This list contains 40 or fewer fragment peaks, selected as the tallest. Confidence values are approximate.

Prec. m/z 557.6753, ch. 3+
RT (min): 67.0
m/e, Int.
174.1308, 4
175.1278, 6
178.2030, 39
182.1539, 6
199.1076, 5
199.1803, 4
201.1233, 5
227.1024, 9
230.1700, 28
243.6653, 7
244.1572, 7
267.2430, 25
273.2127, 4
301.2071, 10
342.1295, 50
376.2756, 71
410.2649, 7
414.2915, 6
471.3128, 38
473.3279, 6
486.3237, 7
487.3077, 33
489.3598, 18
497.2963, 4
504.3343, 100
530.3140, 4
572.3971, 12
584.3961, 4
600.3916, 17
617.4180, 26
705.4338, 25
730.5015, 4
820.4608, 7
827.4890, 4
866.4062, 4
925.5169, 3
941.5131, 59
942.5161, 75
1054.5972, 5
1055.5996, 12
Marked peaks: 376.28 [y1 +K(tmt)] | 504.33 [y2 +Q] | 617.42 [y3 +I] | 730.50 [y4 +L] | 301.21 [b1 +(tmt)-A] | 414.29 [b2 +I] | 471.31 [b3 +G] | 584.40 [b4 +L] | 941.51 [b7 +P(ox)ED] | 1054.60 [b8 +L] | 486.32 [y2-18] | 487.31 [y2-17] | 244.16 [y2-17(2+)] | 600.39 [y3-17] | 273.21 [a1] | 230.17 [whole tag]
Peptide matches:
1. (tmt)-AIGLP(ox)EDLIQK(tmt): 0.70
Precursor neutral mass: 1670.004 Da

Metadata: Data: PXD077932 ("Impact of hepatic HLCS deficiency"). The sample under study is from Mus musculus. Sample conditions: run type: fraction series; material: liver; genotype: Hlcs floxed; time: 24 h fasted; tmt mix: eGFP-injected control and iCre-injected Hlcs liver knockout; fraction: 13. The protease used was trypsin. Mass spectrometer: Orbitrap Fusion Lumos. Fragmentation method: HCD.